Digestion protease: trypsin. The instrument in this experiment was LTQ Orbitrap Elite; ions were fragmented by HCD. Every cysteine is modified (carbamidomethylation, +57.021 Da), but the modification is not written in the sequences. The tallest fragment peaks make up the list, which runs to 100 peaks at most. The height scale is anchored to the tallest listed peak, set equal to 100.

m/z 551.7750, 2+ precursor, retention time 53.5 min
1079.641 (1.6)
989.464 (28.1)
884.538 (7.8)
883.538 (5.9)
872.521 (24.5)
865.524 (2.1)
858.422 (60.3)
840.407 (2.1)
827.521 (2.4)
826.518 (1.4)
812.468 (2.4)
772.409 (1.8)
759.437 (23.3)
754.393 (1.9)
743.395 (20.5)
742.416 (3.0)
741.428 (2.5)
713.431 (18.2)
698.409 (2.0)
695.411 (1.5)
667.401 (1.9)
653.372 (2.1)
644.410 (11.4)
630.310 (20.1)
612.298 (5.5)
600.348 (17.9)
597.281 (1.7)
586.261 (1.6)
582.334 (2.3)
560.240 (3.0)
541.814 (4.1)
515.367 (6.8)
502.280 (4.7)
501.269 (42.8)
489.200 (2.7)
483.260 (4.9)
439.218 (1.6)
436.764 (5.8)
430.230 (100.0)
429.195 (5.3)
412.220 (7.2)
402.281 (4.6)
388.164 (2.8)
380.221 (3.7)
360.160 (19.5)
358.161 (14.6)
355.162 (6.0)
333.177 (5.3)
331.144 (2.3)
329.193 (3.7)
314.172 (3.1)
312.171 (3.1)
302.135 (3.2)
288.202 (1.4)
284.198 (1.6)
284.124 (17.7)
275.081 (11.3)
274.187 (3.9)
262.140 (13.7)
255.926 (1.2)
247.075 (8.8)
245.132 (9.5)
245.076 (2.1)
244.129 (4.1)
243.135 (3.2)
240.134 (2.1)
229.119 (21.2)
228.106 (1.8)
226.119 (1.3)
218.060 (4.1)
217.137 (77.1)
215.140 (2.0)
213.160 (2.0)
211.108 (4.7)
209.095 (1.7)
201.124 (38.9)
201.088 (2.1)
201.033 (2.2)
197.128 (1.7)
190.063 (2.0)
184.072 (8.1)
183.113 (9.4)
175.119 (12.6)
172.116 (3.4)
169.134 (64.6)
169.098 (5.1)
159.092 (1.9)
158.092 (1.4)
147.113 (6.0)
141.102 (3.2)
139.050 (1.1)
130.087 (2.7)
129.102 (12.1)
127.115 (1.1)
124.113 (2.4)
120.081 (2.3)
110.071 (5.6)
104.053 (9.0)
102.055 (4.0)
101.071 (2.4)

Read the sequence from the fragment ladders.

Charge 2+ and m/z 551.7750 put the neutral mass of the precursor at 1101.535 Da.

y ladder, read from the C-terminal end, beginning with water plus a proton (19.018):
y1 147.113: +128.095 = K
y2 262.140: +115.027 = D
y3 333.177: +71.037 = A
y4 430.230: +97.053 = P
y5 501.269: +71.039 = A
y6 630.310: +129.041 = E
y7 743.395: +113.085 = L/I
y8 858.422: +115.027 = D
y9 989.464: +131.042 = M
From the last y ion up to MH+: 113.08 = L/I

The b ions, taken from the N-terminus, build up from a proton (1.007):
b2 245.132: +244.125 = a gap that fits F + P, or L/I + M (order open)
b3 360.160: +115.028 = D

For the matched peptide, IMDLEAPADK, the calculated mass is 1101.538 Da. The masses do not tell L from I, so that choice is not read from the ladders.

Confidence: very strong
Marked peaks: 102.055 [immonium E]; 104.053 [immonium M]; 129.102 [y1-H2O+]; 130.087 [y1-NH3+]; 141.102 [int(AP-CO)]; 147.113 [y1+]; 169.098 [int(AP)]; 201.088 [int(EA)]; 201.124 [int(DL-CO)]; 215.140 [int(LE-CO)]; 217.137 [a2+]; 229.119 [int(DL)]; 240.134 [int(APA)]; 243.135 [int(LE)]; 244.129 [y2-H2O+]; 245.132 [b2+]; 247.075 [int(MD)]; 262.140 [y2+]; 284.124 [int(PAD)]; 314.172 [int(LEA)]; 333.177 [y3+]; 355.162 [int(APAD)]; 358.161 [int(DLE)]; 360.160 [b3+]; 412.220 [y4-H2O+]; 430.230 [y4+]; 483.260 [y5-H2O+]; 489.200 [int(MDLE)]; 501.269 [y5+]; 612.298 [y6-H2O+]; 630.310 [y6+]; 743.395 [y7+]; 840.407 [y8-H2O+]; 858.422 [y8+]; 989.464 [y9+]